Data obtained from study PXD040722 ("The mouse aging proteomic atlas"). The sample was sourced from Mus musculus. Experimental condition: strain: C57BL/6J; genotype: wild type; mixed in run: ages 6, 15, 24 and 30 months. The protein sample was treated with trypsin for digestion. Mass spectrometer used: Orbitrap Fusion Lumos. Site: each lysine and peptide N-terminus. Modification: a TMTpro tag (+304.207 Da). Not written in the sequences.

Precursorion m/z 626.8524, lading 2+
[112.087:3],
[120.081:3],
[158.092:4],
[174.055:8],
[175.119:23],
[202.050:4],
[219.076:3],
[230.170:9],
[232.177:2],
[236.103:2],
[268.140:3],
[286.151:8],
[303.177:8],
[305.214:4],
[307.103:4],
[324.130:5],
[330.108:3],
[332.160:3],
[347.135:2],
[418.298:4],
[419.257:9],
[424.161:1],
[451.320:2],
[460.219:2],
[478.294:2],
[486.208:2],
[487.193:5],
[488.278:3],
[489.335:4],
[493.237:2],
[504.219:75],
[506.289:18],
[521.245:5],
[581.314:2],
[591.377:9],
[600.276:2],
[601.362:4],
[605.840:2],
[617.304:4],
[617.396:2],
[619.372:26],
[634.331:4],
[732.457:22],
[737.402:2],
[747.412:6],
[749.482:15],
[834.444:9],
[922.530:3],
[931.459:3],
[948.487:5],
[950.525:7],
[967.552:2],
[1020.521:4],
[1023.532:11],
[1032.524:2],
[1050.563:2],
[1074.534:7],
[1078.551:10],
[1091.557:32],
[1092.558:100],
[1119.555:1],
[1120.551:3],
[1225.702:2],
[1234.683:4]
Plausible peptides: {"NSILW[Dioxidation]QR": "highly likely, 90%"}
Molecular formula: C49[13C]7H90N14[15N]2O16
Precursor error: +0.5 ppm
Matched intensity: 49%
Bond coverage: 6 of 6
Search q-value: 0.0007
Protein match: Titin (Ttn, A2ASS6)
Taxon: Mus musculus
Observed mass: 1251.690 Da
Order not shown by the fragments: none
Peak labels: imm R-NH3 at 112.09, y1-NH3 at 158.09, y1 at 175.12, y2-NH3 at 286.15, y2 at 303.18, cleaved tag at 305.21, internal LW[Dioxidation] at 332.16, internal W[Dioxidation]Q at 347.14, b1 at 419.26, internal LW[Dioxidation]Q at 460.22, a2 at 478.29, b2-H2O at 488.28, y3-NH3 at 504.22, b2 at 506.29, y3 at 521.25, a3 at 591.38, b3-H2O at 601.36, y4-NH3 at 617.30, b3 at 619.37, y4 at 634.33, b4 at 732.46, y5 at 747.41, y6 at 834.44, a5 at 922.53, b5 at 950.53